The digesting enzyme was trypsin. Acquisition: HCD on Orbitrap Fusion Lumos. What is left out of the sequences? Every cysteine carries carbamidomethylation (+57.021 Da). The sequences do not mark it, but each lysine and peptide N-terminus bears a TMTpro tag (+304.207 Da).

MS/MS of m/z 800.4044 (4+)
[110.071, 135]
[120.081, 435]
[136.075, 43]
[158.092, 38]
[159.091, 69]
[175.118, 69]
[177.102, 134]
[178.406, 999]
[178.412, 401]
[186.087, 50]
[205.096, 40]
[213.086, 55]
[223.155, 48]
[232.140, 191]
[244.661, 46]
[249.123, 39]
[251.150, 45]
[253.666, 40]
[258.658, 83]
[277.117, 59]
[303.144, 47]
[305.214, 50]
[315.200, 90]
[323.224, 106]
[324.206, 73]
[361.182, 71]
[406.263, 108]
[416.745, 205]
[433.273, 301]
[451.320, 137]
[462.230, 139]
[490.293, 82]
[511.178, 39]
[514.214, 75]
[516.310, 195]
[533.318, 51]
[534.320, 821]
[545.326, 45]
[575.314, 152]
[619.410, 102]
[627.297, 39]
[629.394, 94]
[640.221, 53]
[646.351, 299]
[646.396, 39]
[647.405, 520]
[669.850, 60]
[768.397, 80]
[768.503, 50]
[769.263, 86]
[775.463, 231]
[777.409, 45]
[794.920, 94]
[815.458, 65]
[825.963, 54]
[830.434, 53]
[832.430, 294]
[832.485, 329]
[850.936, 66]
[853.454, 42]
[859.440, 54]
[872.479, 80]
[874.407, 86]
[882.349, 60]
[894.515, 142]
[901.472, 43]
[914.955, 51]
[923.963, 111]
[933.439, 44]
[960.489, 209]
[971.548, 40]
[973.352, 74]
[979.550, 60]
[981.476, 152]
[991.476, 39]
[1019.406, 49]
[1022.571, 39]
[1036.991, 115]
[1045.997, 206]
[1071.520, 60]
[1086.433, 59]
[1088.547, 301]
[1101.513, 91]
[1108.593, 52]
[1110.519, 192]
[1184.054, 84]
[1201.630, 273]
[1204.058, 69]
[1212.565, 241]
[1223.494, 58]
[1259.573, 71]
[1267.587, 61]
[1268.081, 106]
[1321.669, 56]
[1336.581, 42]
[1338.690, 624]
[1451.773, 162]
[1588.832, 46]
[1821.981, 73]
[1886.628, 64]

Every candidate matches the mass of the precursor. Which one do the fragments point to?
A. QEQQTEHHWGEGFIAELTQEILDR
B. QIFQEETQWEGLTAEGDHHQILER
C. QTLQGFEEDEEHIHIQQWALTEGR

The answer is C. The number of matched b and y ions is 4 for A, 2 for B and 30 for C.

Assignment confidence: very likely
Assignments: imm H 110.071, imm F 120.081, y1-NH3 158.092, imm W 159.091, y1 175.118, int GF-CO 177.102, int QG 186.087, int GF 205.096, int HI-CO 223.155, y2 232.140, int FE-CO 249.123, int HI 251.150, int FE 277.117, cleaved tag 305.214, y3 361.182, b1 433.273, y4 462.230, int DEEH 511.178, b2-H2O 516.310, b2 534.320, y5 575.314, a3 619.410, b3-H2O 629.394, y6 646.351, b3 647.405, y11^2 669.850, b4 775.463, y13^2 794.920, b5-NH3 815.458, y7 832.430, b5 832.485, y14-NH3^2 850.936, y14^2 859.440, b12^2 874.407, y15-H2O^2 914.955, y15^2 923.963, y8 960.489, b6 979.550, y16^2 981.476, y17-H2O^2 1036.991, y17^2 1045.997, y9-NH3 1071.520, y9 1088.547, y18-H2O^2 1101.513, b7 1108.593, y18^2 1110.519, y19^2 1184.054, y10 1201.630, y20-NH3^2 1204.058, y20^2 1212.565, y21-H2O^2 1267.587, y21-NH3^2 1268.081, y11-NH3 1321.669, y11 1338.690, y12 1451.773, y13 1588.832